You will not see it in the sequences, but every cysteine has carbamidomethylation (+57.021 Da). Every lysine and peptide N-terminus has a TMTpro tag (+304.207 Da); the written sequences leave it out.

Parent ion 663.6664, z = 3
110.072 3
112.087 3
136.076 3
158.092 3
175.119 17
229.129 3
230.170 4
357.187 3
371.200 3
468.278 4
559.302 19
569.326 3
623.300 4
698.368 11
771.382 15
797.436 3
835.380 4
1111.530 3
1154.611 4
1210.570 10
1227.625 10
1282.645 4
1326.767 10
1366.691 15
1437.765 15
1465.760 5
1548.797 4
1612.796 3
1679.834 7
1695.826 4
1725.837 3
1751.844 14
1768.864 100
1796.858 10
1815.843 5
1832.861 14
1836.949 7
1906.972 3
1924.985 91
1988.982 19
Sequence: YTEVSNRPDVM[Oxidation]MAR (80%); else YTEVSNRPDVMM[Oxidation]AR (20%)
Protein: Nebulette isoform X1 (NEBL, A0A9F2NVJ8)
Fragment matches, taking the likeliest candidate:
y_1 175.119
y_5 623.300
y_7 835.380
b_1 468.278
b_2 569.326
b_3 698.368
b_4 797.436
b_7 1154.611
b_9 1366.691
b_10 1465.760
b_11 1612.796
y_1-NH3 158.092
y_2-NH3 229.129
y_5-CH4SO 559.302
y_7-CH4SO 771.382
y_11-CH4SO 1227.625
b_11-CH4SO 1548.797
b_12-CH4SO 1679.834
b_12-H2O 1725.837
b_13-H2O 1796.858
a_10 1437.765
prec 1988.982
imm R-NH3 112.087
imm Y 136.076

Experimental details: Origin (species): Python bivittatus. Sample conditions: material: heart ventricle tissue; mixed: pooled feeding timepoints (TMT multiplex). Digestion: trypsin. Acquisition was done on Q Exactive HF-X. Fragment m/z values are singly charged equivalents where a charge could be assigned, and as recorded otherwise.